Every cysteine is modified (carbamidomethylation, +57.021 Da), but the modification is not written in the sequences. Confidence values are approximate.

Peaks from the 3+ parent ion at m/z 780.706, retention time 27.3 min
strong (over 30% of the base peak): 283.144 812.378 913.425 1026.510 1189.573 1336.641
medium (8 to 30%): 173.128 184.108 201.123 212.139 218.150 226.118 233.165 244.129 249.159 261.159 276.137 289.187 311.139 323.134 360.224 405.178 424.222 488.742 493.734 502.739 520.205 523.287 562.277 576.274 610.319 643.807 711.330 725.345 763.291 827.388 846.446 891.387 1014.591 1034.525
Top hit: M[+15.9949]KEDQDKIFYLTSDSYAAAK - near certain
Elemental formula: C103H158N24O36S | Calculated mass: 2339.0991 Da | Cleavages seen: 16 of 19 | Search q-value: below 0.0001 | Order not fixed by the main ion series: M1-K2, Q5-D6, A19-K20
Fragment annotation: 201.123 = y2-NH3+; 212.139 = b2-CH4SO+; 218.150 = y2+; 233.165 = internal-IF-CO; 244.129 = internal-DK; 261.159 = internal-IF; 276.137 = b2+; 283.144 = internal-FY-CO; 289.187 = y3+; 311.139 = internal-FY; 360.224 = y4+; 405.178 = b3+; 424.222 = internal-IFY; 493.734 = b8-H2O++; 502.739 = b8++; 520.205 = b4+; 523.287 = y5+; 576.274 = b9++; 610.319 = y6+; 725.345 = y7+; 763.291 = b6+; 812.378 = y8+; 827.388 = b7-CH4SO+; 891.387 = b7+; 913.425 = y9+; 1026.510 = y10+; 1189.573 = y11+; 1336.641 = y12+

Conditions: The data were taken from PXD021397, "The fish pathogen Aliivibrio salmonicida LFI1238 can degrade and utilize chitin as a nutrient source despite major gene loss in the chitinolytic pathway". Biological source: Aliivibrio salmonicida LFI1238. Sample conditions: strain: LFI1238; medium: minimal medium with 1% beta-chitin as sole carbon source; time: mid-exponential phase. Digestion protease: trypsin. For these measurements the instrument was Q Exactive and fragmentation was done by HCD.